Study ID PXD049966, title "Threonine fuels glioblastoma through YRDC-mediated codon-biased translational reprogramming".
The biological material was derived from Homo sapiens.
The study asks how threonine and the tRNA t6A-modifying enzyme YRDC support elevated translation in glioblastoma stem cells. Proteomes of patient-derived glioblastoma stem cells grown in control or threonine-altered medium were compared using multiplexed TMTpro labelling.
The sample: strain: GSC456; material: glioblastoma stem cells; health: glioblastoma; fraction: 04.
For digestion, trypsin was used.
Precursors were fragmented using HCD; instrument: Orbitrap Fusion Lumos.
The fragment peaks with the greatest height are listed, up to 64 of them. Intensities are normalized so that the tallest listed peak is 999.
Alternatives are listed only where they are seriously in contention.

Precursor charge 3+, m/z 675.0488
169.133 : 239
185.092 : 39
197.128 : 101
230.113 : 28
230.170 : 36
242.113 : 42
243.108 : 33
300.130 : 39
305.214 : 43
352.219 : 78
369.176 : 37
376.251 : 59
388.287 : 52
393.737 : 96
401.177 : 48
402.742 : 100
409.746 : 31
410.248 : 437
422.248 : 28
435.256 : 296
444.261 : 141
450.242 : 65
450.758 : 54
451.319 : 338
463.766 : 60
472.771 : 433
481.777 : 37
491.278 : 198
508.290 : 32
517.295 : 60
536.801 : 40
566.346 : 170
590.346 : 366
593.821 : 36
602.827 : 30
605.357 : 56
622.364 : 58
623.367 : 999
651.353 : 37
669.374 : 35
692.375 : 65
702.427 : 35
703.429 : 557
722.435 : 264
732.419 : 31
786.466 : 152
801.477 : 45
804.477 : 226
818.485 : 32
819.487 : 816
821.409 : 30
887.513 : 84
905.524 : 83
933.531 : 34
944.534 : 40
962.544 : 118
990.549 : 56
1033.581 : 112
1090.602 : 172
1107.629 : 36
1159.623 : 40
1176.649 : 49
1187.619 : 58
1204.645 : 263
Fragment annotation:
ion	m/z
y(1)	451.32
y(2)	566.35
y(3)	623.37
y(4)	722.44
y(5)	819.49
y(5)^2	410.25
y(6)	933.53
y(7)	990.55
b(1)	376.25
b(2)	491.28
b(3)	590.35
b(4)	703.43
b(5)	804.48
b(6)	905.52
b(7)	962.54
b(8)	1033.58
b(9)	1090.60
b(10)	1204.65
y(3)-H2O	605.36
y(5)-H2O	801.48
b(5)-H2O	786.47
b(6)-H2O	887.51
b(7)-H2O	944.53
b(10)-NH3	1187.62
a(10)	1176.65
prec-NH3^3	669.37
int(PV-CO)	169.13
int(PV)	197.13
int(TGA)	230.11
int(AGN)	243.11
int(GAGN)	300.13
int(PVGD)	369.18
cleaved tag	305.21
Putative peptide: [TMTpro]-ADVLTTGAGNPVGDK[TMTpro], 99%
Chemical formula: C75[13C]14H149N19[15N]4O29 | Calculated mass: 2022.1243 Da | Precursor mass error: +0.2 ppm | Matched intensity: 74% | Bond coverage: 14 of 14 | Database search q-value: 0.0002 | Taxon: Homo sapiens | Observed mass: 2022.125 Da